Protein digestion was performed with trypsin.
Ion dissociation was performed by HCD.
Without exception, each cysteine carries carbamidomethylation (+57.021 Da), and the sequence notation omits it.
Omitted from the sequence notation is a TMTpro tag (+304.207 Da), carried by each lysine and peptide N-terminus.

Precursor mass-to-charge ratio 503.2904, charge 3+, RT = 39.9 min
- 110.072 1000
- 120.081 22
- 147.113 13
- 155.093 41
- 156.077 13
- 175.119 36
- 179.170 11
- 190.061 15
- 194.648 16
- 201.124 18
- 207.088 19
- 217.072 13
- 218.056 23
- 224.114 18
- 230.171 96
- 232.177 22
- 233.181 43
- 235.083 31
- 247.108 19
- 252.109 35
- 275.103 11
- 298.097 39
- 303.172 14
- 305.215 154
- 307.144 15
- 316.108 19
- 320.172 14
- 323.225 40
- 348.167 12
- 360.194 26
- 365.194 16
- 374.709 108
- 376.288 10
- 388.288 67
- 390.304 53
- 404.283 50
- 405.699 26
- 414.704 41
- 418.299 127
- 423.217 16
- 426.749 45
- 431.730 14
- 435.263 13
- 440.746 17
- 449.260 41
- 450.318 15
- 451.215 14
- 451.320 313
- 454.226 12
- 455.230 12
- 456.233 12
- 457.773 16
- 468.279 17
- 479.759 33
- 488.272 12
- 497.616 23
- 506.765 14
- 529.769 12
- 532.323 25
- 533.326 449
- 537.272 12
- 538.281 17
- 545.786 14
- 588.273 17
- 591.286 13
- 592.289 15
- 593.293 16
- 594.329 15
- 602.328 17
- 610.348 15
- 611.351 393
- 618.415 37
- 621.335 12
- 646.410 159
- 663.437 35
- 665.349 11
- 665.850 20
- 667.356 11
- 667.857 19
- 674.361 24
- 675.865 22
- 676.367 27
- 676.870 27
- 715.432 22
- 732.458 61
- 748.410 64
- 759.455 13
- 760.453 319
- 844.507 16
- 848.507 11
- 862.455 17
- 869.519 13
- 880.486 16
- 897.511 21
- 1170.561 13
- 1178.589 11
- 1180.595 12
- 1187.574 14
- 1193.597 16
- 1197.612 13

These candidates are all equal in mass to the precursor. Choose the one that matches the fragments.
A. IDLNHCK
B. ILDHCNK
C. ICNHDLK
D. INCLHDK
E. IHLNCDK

Option A, IDLNHCK.

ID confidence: 99%
Peaks accounted for: 110.072 (immonium H), 224.114 (int NH-CO), 252.109 (int NH), 298.097 (int HC), 305.215 (tag ion), 365.194 (int LNH), 374.709 (y3^2), 390.304 (a1), 418.299 (b1), 423.217 (y4-NH3^2), 431.730 (y4^2), 440.746 (b5-NH3^2), 449.260 (b5^2), 451.320 (y1), 479.759 (y5-NH3^2), 488.272 (y5^2), 497.616 (precursor-NH3^3), 533.326 (b2), 537.272 (y6-NH3^2), 545.786 (y6^2), 594.329 (y2-NH3), 611.351 (y2), 618.415 (a3), 646.410 (b3), 732.458 (a4), 748.410 (y3), 760.453 (b4), 862.455 (y4), 869.519 (a5), 880.486 (b5-NH3), 897.511 (b5)